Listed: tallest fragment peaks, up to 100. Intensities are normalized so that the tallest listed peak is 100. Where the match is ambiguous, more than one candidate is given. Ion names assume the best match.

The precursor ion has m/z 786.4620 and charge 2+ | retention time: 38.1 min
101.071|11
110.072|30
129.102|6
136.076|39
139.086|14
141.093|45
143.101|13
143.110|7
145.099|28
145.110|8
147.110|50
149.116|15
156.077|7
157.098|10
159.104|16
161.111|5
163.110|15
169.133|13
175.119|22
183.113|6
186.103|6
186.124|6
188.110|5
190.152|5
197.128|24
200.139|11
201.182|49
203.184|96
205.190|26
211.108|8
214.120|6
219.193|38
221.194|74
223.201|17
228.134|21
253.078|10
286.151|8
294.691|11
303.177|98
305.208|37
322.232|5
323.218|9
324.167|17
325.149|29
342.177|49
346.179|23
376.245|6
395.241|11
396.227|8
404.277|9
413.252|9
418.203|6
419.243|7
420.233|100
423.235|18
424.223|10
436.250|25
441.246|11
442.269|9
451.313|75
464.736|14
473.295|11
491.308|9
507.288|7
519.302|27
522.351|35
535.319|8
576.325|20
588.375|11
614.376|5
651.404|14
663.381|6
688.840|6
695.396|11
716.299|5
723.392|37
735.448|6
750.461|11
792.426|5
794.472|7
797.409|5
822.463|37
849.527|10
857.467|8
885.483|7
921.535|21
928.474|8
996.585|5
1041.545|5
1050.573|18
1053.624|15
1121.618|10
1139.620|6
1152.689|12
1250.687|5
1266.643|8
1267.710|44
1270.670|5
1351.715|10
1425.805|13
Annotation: {"451.313": "y1", "522.351": "y2", "651.404": "y3", "750.461": "y4", "849.527": "y5", "996.585": "y6", "1053.624": "y7", "1152.689": "y8", "420.233": "b1", "519.302": "b2", "576.325": "b3", "723.392": "b4", "822.463": "b5", "921.535": "b6", "1050.573": "b7", "1121.618": "b8", "491.308": "a2", "695.396": "a4", "305.208": "cleaved tag"}
Proposed sequence: [iTRAQ8plex]-DVGFVVEAK[iTRAQ8plex]
ID confidence: very high, 99%
Chemical formula: C58[13C]14H118N16[15N]2O20
Share of listed intensity explained: 27%
Bonds covered: 8 of 8
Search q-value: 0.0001
Source protein: Peritrophin-44-like protein (C7M84_000706, A0A423TVS6)
Position in protein: 247-255
Taxon: Penaeus vannamei
Precursor neutral mass: 1570.909 Da
Order not fixed by the main ion series: none

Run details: This one is from Penaeus vannamei. The sample: material: hepatopancreas; treatment: white spot syndrome virus infection; time: 12 h post infection. Proteolysis: trypsin. Instrument used: Q Exactive HF.